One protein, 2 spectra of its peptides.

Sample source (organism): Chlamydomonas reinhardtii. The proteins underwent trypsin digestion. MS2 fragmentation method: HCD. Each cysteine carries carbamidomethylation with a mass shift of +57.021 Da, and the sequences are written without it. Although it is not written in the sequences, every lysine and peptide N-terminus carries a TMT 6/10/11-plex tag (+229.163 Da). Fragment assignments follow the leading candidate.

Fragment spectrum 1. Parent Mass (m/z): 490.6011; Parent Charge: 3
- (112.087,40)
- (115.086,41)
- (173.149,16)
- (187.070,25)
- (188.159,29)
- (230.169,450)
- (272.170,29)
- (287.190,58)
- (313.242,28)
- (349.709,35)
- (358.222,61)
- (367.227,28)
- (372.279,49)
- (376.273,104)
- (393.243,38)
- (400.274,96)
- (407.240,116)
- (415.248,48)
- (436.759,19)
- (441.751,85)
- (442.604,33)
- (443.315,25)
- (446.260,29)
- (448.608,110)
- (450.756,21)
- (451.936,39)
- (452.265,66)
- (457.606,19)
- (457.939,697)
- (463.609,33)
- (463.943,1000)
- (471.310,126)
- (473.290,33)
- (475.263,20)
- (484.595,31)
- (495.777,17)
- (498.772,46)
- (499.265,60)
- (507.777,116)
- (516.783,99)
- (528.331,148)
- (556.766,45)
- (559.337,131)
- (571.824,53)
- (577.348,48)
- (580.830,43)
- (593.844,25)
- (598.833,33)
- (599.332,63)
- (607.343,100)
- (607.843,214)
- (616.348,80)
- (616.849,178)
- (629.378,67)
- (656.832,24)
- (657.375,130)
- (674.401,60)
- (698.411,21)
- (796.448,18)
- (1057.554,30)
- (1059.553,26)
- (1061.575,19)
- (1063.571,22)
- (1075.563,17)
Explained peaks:
112.087: imm R-17
230.169: tag ion
287.190: b1
358.222: y4-98^2+
372.279: a2
376.273: y1
400.274: b2
407.240: b6^2+
441.751: b7-98^2+
443.315: a3
457.939: prec-98^3+
471.310: b3
473.290: y2-17
484.595: prec-18^3+
498.772: b8-98^2+
528.331: b4
559.337: y3-98
629.378: a5
657.375: b5
796.448: b6-17
Candidate: GLAGERS[Phospho]NK
Match confidence: 99%

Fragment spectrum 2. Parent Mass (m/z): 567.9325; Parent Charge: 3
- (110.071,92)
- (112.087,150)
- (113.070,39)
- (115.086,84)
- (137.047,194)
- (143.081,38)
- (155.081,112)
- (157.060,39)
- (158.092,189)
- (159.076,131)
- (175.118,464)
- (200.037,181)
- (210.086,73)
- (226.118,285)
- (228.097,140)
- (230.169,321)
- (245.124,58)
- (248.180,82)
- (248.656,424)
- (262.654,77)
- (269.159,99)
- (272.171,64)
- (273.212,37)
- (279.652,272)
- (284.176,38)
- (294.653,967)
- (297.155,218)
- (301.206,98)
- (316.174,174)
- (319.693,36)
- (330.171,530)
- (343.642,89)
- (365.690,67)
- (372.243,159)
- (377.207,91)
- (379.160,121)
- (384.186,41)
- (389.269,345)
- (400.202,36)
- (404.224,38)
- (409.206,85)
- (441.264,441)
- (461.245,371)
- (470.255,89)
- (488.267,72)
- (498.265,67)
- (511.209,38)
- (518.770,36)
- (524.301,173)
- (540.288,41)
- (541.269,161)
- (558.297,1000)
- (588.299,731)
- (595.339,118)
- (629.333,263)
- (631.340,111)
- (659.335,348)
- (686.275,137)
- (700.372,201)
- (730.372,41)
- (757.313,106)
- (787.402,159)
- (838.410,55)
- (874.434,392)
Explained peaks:
112.087: imm R-17
115.086: int(AA-28)
143.081: int(AA)
155.081: int(PG)
158.092: y1-17
159.076: int(AS)
175.118: y1
226.118: int(APG)
230.169: tag ion
245.124: y2-17
273.212: a1
279.652: y6^2+
297.155: int(AAPG)
301.206: b1
372.243: b2
384.186: int(PGAAS)
404.224: y4
441.264: b3-98
461.245: y5
540.288: y6-18
541.269: y6-17
558.297: y6
588.299: b4-98
629.333: y7
659.335: b5-98
686.275: b4
700.372: y8
730.372: b6-98
757.313: b5
787.402: y9
874.434: y10
Candidate: AAS[Phospho]M[Oxidation]AASSAAPGAASR
Match confidence: 99%

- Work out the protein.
  Uncharacterized protein (CHLRE_16g682850v5, A0A2K3CUY1).

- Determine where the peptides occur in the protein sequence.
  GLAGERSNK (216-224), AASMAASSAAPGAASR (515-530).

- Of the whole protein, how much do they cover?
  3% coverage, from 25 of 864 residues.